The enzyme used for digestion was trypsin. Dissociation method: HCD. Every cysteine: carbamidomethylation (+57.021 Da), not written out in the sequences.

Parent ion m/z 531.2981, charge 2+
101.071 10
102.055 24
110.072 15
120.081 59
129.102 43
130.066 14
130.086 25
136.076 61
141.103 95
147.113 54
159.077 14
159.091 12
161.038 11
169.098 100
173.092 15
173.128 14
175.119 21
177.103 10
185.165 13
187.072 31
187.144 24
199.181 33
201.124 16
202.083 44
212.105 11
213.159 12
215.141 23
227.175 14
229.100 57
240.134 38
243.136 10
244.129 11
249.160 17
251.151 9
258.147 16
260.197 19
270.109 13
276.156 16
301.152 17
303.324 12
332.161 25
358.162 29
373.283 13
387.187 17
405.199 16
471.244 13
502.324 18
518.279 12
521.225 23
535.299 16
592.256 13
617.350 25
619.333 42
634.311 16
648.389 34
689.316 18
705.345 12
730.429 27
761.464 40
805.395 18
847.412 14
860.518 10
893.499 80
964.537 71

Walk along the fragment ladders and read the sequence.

The 2+ precursor at m/z 531.2981 corresponds to a neutral mass of 1060.582 Da.

y ladder from the C-terminus, baseline water + proton = 19.018:
y1 147.113: +128.095 = K
y2 260.197: +113.084 = L/I
y3 373.283: +113.086 = L/I
y4 502.324: +129.041 = E
y5 617.350: +115.026 = D
y6 730.429: +113.079 = L/I
y7 893.499: +163.070 = Y
y8 964.537: +71.038 = A
Difference between MH+ and the last y ion: 97.05 = P

b ions: N-terminus first, starting mass one proton (1.007):
b2 169.098: +168.091 = a gap that could be A + P
b3 332.161: +163.063 = Y
b? 689.316: +357.155 = an unread stretch
The last b ion falls 354.26 short of MH+ minus water, which corresponds to an unread stretch

It matches PAYIDELIK, which is 1060.580 Da by calculation. These steps cannot tell L from I.

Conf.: 0.99
Peaks accounted for:
- 147.113: y1
- 260.197: y2
- 373.283: y3
- 502.324: y4
- 617.350: y5
- 730.429: y6
- 893.499: y7
- 964.537: y8
- 169.098: b2
- 332.161: b3
- 689.316: b6
- 129.102: y1-H2O
- 130.086: y1-NH3
- 141.103: a2
- 358.162: int(IDE)
- 471.244: int(IDEL)
- 521.225: int(YIDE)
- 102.055: Imm-E
- 136.076: Imm-Y